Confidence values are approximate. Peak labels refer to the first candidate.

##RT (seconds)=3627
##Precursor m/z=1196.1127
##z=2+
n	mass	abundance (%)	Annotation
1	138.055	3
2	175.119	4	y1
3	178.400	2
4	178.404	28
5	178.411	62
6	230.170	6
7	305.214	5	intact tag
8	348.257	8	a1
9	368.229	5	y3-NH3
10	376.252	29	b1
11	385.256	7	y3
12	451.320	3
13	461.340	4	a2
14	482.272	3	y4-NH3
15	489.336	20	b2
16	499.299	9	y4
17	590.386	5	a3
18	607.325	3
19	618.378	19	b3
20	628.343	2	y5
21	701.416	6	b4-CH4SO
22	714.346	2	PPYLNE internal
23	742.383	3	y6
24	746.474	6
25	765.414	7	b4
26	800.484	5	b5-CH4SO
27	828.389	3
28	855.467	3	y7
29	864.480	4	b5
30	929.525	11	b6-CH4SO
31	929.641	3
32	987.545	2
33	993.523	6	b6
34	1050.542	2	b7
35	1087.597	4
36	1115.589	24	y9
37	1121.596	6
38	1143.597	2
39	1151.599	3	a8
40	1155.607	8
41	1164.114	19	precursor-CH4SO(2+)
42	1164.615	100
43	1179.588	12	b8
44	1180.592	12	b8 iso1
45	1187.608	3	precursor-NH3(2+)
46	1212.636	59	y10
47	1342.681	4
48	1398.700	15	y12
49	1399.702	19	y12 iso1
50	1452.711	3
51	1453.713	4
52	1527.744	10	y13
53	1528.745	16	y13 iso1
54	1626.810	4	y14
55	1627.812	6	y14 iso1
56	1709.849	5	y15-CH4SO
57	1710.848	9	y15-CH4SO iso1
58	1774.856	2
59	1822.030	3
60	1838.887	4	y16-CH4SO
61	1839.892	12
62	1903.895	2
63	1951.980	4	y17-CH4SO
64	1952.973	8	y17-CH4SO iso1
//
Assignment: [TMTpro]-AIEM[Oxidation]VEGEPPYLNENPLR (confidence 99%)
Chemical formula: C99[13C]7H168N24[15N]2O34S; Calculated mass: 2390.2113 Da; Share of listed intensity explained: 60%; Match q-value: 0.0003

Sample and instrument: The sample material stems from Homo sapiens. Protease: trypsin. Acquisition: HCD on Orbitrap Fusion Lumos.